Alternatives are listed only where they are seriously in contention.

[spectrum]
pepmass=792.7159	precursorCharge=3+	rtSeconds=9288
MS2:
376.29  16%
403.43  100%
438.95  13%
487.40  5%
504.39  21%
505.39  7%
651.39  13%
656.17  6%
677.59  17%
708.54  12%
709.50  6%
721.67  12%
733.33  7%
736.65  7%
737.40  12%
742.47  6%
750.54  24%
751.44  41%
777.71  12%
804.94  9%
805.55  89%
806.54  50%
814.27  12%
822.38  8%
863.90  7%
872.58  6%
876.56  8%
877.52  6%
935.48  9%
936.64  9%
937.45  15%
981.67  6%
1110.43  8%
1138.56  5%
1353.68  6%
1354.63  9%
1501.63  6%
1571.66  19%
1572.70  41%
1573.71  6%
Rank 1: YAAC(cam)NAVGQMATDFAPGFQK(tmt) (confident)
PTMs: carbamidomethylation on C4 and a TMT 6/10/11-plex tag on K20
Formula: C102[13C]4H159N26[15N]O31S2
Calculated mass: 2375.1241 Da
Error: +0.7 ppm
Matched intensity: 71%
Backbone bonds with an ion: 10 of 19
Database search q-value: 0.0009
Precursor neutral mass: 2375.126 Da
Stretches of unproven order: Y1-V7, G8-Q9, A11-T12, G17-F18
Annotation: y(1) +K(tmt) 376.29, y(2) +Q 504.39, y(4) +GF 708.54, y(5) +P 805.55, y(5)++ 403.43, y(6) +A 876.56, y(6)++ 438.95, y(8) +DF 1138.56, y(10)++ +AT 656.17, y(11)++ +M 721.67, y(13)++ +GQ 814.27, b(7) 750.54, b(9) +GQ 935.48, b(13) 1353.68, b(13)++ 677.59, b(15) +FA 1571.66, y(2)-NH3 487.40, y(13)-H2O++ 804.94, b(7)-NH3 733.33, b(15)-H2O++ 777.71, y(3) or b(6) 651.39, y(2) isotope 505.39, y(4) isotope 709.50, y(5) isotope 806.54

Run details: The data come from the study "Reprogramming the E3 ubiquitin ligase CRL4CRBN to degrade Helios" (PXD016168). Source species: Homo sapiens. The sample: run type: fraction series; strain: Jurkat; material: cells; health: T-cell acute lymphoblastic leukemia cell line; time: 4 hours; tmt channels: vehicle (DMSO) x3, ALV1 1 µM, ALV2 1 µM; fraction: 24. Peptides were generated by digestion with trypsin. The fragmentation method was CID, and the measurements were made on Orbitrap Fusion Lumos. Fragment tolerance: 0.5 m/z.